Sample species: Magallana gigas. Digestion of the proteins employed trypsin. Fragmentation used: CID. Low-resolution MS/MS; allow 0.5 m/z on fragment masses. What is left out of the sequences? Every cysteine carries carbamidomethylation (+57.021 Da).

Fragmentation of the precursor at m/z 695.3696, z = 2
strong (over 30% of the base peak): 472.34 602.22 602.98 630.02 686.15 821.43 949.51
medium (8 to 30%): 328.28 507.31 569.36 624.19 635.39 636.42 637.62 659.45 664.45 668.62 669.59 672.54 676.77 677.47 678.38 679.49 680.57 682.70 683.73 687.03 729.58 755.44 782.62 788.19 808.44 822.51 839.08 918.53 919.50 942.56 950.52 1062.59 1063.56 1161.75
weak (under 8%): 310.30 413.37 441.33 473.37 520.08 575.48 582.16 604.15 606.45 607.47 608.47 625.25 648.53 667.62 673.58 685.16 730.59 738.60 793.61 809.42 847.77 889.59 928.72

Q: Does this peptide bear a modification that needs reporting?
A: No, none.

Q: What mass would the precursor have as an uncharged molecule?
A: First m/z − 1.00728, then × 2: 1388.725 Da.

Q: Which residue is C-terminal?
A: That is arginine (R).

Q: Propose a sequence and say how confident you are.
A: MPVLQWYPISR, probability 0.99

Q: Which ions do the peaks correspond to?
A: b3-H2O (310.30), b3 (328.28), a4 (413.37), b4 (441.33), y4 (472.34), y4 M+1 (473.37), b5 (569.36), y10++ (630.02), y5 (635.39), y5 M+1 (636.42), p-H2O++ (686.15), b6 (755.44), y6 (821.43), y6 M+1 (822.51), b7 (918.53), b7 M+1 (919.50), y7 (949.51), y7 M+1 (950.52), y8 (1062.59), y8 M+1 (1063.56), y9 (1161.75)